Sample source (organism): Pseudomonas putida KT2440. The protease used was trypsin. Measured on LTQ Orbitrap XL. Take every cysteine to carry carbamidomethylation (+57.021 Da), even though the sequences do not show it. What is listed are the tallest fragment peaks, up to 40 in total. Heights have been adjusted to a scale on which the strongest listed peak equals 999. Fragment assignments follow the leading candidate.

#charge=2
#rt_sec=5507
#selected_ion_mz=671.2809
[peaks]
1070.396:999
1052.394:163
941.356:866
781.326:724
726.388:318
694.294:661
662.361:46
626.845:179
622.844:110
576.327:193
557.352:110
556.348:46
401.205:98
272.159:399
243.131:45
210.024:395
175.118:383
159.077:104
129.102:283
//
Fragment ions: 175.118 [y1 +R]; 694.294 [y5]; 781.326 [y6 +S]; 941.356 [y7 +C]; 1070.396 [y8 +E]; 159.077 [b2 +TG]; 272.159 [b3 +I]; 401.205 [b4 +E]; 1052.394 [y8-H2O]; 243.131 [int IE]
ID: TGIECSPCFDR (confidence 0.99)
Modified residues: only the fixed ones
Error: -1.2 ppm
Share of listed intensity explained: 73%
Backbone bonds with an ion: 6 of 10
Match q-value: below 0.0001
Precursor neutral mass: 1340.547 Da